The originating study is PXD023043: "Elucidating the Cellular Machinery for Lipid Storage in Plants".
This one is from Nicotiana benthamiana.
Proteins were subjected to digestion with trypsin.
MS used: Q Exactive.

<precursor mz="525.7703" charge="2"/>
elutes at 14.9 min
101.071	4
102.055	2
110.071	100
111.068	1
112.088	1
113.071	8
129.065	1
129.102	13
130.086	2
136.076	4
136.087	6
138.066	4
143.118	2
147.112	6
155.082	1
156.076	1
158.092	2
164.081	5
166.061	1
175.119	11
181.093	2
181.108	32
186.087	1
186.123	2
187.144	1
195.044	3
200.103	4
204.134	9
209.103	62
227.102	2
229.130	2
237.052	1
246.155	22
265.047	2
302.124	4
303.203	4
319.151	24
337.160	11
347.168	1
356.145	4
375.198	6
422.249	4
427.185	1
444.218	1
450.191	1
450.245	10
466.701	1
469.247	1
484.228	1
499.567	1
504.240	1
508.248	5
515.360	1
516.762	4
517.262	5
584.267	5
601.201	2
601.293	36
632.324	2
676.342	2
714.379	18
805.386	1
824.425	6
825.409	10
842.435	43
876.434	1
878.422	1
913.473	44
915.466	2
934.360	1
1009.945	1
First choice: HAQLPEEAR [99%]
Monoisotopic mass: 1049.5254 Da
Precursor mass error: +0.6 ppm
Share of listed intensity explained: 81%
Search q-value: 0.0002
Residues the ladder does not order: none
Matched peaks: 110.071 = Imm-H, 209.103 = b2, 913.473 = y8, 842.435 = y7, 601.293 = y5, 181.108 = a2, 319.151 = b3-H2O, 246.155 = y2, 714.379 = y6, 337.160 = b3, 175.119 = y1, 450.245 = b4, 825.409 = y7-NH3, 824.425 = y7-H2O, 375.198 = y3, 517.262 = precursor-H2O++ isotope, 584.267 = y5-NH3, 516.762 = precursor-H2O++, 101.071 = Imm-Q, 356.145 = int. PEE, 422.249 = a4, 200.103 = int. AQ, 676.342 = b6, 158.092 = y1-NH3, 102.055 = Imm-E, 229.130 = y2-NH3, 227.102 = int. PE, 805.386 = b7, 112.088 = Imm-R-NH3, 504.240 = y4